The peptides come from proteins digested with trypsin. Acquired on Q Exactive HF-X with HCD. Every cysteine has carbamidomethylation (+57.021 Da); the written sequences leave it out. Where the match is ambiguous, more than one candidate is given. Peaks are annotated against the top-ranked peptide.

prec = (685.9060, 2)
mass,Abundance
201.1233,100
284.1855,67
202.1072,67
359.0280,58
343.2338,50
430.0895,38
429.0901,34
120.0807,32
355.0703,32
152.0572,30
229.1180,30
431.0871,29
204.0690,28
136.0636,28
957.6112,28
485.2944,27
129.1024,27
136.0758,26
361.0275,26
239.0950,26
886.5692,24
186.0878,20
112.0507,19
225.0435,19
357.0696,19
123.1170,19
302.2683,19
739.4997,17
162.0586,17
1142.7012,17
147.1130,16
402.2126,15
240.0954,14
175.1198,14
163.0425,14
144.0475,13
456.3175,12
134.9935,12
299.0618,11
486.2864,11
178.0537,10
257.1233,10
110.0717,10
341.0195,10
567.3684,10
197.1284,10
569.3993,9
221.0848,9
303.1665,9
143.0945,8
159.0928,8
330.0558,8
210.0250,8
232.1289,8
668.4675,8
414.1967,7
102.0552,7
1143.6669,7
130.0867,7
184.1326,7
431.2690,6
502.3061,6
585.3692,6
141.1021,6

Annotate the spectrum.
- Imm-F, 120.0807
- y1-18, 129.1024
- y1-17, 130.0867
- y1, 147.1130
- a2, 201.1233
- b2, 229.1180
- int. GQA, 257.1233
- y3, 343.2338
- b4, 414.1967
- y4, 456.3175
- y5, 569.3993
- y6, 668.4675
- y7, 739.4997
- y8, 886.5692
- y9, 957.6112
- y11, 1142.7012

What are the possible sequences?
DIGQAFAVLLPVK
Estimated confidence: confident